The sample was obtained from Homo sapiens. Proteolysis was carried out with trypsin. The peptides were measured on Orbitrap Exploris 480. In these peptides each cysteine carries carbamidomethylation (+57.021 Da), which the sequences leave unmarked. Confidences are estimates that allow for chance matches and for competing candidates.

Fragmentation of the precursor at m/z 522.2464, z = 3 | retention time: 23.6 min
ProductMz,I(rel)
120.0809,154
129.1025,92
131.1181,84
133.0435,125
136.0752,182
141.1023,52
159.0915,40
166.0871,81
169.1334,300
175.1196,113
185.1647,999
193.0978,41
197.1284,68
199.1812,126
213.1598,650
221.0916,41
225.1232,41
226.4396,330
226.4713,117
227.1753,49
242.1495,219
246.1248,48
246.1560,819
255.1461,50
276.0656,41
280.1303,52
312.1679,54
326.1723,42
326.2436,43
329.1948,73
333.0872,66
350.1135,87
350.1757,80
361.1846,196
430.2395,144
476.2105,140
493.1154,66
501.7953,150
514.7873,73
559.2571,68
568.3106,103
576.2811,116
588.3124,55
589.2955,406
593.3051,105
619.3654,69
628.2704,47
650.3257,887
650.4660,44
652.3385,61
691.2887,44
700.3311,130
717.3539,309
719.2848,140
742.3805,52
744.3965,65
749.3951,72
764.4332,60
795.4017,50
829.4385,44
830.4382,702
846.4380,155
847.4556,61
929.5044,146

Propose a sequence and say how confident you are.
#1 LICDGCPVGYTGPR (99%)

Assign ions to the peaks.
650.3257 y6; 136.0752 imm(Y); 846.4380 y8; 430.2395 y4; 719.2848 b6; 199.1812 a2; 133.0435 imm(C(cam)); 576.2811 y5-NH3; 175.1196 y1; 593.3051 y5; 329.1948 y3; 749.3951 y7; 559.2571 b5; 333.0872 int(CDG); 493.1154 int(CDGC); 312.1679 y3-NH3; 255.1461 y2-NH3; 227.1753 b2; 691.2887 a6

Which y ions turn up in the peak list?
y1, y3, y4, y5, y6, y7 and y8.